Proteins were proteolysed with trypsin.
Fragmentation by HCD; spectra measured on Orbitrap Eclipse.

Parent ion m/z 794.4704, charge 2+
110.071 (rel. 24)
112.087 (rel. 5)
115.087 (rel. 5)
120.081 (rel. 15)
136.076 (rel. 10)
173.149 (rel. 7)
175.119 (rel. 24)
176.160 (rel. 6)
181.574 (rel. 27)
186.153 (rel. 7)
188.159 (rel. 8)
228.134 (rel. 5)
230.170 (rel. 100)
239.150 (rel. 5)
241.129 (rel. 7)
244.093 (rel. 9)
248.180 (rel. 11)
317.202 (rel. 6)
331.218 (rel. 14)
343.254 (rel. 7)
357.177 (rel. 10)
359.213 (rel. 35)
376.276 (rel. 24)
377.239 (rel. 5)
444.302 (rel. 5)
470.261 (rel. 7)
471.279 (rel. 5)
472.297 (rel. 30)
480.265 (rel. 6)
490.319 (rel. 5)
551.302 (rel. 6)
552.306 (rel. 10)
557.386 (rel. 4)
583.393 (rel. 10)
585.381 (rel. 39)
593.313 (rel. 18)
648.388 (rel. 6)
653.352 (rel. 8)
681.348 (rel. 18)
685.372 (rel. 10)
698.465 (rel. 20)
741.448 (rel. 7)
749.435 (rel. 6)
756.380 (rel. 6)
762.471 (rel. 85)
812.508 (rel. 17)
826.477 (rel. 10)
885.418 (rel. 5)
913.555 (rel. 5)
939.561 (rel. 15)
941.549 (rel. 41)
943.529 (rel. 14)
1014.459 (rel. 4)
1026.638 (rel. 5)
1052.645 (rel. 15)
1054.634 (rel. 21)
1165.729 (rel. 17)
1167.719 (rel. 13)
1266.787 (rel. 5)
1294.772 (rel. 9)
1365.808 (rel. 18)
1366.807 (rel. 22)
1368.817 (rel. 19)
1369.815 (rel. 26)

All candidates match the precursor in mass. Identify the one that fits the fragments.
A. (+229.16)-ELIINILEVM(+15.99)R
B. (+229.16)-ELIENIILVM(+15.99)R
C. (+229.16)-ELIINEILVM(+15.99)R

(C)

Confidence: confident
What each peak is: {"Imm-R-NH3": 112.09, "y1": 175.12, "intact tag": 230.17, "a1": 331.22, "internal INE": 357.18, "b1": 359.21, "a2": 444.30, "internal IINE": 470.26, "b2": 472.30, "a3": 557.39, "y5-CH4SO": 583.39, "b3": 585.38, "b4": 698.47, "precursor-CH4SO++": 762.47, "b5": 812.51, "y7-CH4SO": 826.48, "a6": 913.56, "y8-CH4SO": 939.56, "b6": 941.55, "a7": 1026.64, "y9-CH4SO": 1052.65, "b7": 1054.63, "y10-CH4SO": 1165.73, "b8": 1167.72, "b9": 1266.79}